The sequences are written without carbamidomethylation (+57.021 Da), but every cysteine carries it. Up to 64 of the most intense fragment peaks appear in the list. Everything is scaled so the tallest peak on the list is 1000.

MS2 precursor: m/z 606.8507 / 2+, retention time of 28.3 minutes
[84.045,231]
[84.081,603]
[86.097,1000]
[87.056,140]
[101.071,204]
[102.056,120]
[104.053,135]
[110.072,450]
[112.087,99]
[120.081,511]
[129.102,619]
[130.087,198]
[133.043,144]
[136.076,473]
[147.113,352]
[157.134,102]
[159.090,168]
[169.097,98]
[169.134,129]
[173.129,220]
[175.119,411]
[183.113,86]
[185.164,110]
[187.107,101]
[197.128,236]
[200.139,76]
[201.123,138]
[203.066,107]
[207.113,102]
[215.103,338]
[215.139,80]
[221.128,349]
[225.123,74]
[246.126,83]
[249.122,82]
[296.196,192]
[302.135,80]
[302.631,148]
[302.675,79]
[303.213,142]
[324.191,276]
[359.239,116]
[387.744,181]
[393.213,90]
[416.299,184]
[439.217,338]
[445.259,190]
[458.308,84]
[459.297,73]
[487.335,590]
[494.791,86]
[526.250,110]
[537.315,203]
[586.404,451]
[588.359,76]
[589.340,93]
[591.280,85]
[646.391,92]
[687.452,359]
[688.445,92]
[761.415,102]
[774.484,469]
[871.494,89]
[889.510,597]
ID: [-17.0265]-QLVDSTVALRK
Confidence in the match: firm
Formula: C53H93N15O17 | Calculated monoisotopic mass: 1211.6874 Da | Cleavages seen: 9 of 10 | Organism: Echinococcus multilocularis | Precursor neutral mass: 1211.687 Da | Residues whose order the peaks leave open: Q1-L2
Labelled peaks: 147.113 is y1 +K, 303.213 is y2 +R, 416.299 is y3 +L, 487.335 is y4 +A, 586.404 is y5 +V, 687.452 is y6 +T, 774.484 is y7 +S, 387.744 is y7++, 889.510 is y8 +D, 445.259 is y8++, 494.791 is y9++ +V, 225.123 is b2 +[-17.0265]-QL, 324.191 is b3 +V, 439.217 is b4 +D, 526.250 is b5 +S, 129.102 is y1-H2O, 130.087 is y1-NH3, 871.494 is y8-H2O, 207.113 is b2-H2O, 84.045 is a1, 197.128 is a2, 296.196 is a3, 173.129 is int TV-CO, 183.113 is int TV-H2O, 187.107 is int VD-CO, 201.123 is int TV, 203.066 is int DS, 215.103 is int VD, 302.135 is int VDS, 84.081 is imm. K-NH3, 86.097 is imm. L/I, 101.071 is imm. Q, 112.087 is imm. R-NH3

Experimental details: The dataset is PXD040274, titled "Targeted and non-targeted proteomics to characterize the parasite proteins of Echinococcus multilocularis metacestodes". Species: Echinococcus multilocularis. Vesicle tissue lysed in 8 M urea, reduced, alkylated, short SDS-PAGE, lane cut into five slices, in-gel trypsin digestion; nanoLC C18 40-min gradient on Q Exactive, data-dependent top-10 label-free acquisition. Sample conditions: material: metacestode vesicle tissue; method: nanoLC C18, Q Exactive, data-dependent label-free. The digest was prepared with trypsin. Precursor fragmentation: HCD.